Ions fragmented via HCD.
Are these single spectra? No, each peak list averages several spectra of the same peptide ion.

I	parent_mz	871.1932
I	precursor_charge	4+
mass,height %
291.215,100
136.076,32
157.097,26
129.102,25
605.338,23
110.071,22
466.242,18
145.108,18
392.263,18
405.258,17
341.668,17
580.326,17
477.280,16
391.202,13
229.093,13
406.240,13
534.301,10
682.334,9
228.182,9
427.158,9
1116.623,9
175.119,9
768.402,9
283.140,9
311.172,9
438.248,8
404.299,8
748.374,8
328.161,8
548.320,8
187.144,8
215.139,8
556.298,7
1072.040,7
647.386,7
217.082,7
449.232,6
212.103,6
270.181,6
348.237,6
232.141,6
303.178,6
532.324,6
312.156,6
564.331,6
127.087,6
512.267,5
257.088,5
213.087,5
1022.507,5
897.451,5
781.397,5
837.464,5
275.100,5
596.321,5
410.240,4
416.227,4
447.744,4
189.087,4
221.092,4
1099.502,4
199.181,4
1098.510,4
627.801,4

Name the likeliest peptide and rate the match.
(itraq4)-SPSHEVLEC(cam)ALQTHPNVVIISEEYGAADK(itraq4) 99%

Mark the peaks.
291.215 is y1, 406.240 is y2, 477.280 is y3, 548.320 is y4, 605.338 is y5, 768.402 is y6, 897.451 is y7, 232.141 is b1, 416.227 is b3, 682.334 is b5, 341.668 is b5++, 781.397 is b6, 391.202 is b6++, 447.744 is b7++, 512.267 is b8++, 627.801 is b10++, 748.374 is b12++, 1022.507 is b17++, 1072.040 is b18++, 189.087 is int(SE-CO), 212.103 is int(PN), 217.082 is int(SE), 221.092 is int(YG), 311.172 is int(PNV), 410.240 is int(PNVV), 110.071 is imm(H), 136.076 is imm(Y), 145.108 is tag ion

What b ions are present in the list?
b1, b3, b5, b6, b7, b8, b10, b12, b17 and b18.

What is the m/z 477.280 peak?
mz=477.280; ion=y3; description=the last 3 residues (ADK), charge 1+